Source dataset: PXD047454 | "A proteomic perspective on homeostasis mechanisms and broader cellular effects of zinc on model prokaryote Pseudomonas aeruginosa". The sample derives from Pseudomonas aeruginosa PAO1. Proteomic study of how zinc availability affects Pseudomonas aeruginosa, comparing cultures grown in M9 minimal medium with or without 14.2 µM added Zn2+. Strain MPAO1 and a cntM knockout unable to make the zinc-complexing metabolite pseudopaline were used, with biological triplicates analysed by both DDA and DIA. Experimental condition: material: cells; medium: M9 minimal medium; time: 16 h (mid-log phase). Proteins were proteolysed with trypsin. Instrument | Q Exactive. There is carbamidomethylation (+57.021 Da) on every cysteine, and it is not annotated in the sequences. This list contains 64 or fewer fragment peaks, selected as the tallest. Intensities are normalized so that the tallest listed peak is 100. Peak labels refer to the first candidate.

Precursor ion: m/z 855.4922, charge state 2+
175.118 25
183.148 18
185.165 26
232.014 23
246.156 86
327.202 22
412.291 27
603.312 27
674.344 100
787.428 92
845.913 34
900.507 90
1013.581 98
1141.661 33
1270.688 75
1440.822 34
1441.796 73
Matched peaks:
175.118	y(1)
246.156	y(2)
327.202	b(4)
603.312	y(5)
674.344	y(6)
787.428	y(7)
900.507	y(8)
1013.581	y(9)
1141.661	y(10)
1270.688	y(11)
1440.822	y(13)
Proposed sequence: GVLGLEQLLLAIEDAR
Estimated probability: 99%
Modified residues: none | Molecular formula: C76H132N20O24 | Share of listed intensity explained: 77% | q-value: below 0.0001 | From protein: Bifunctional protein HldE (hldE, Q9HUG9) | Position in protein: 320-335 | Measured neutral mass: 1708.970 Da | Residues whose order the peaks leave open: G1-L3, I12-D14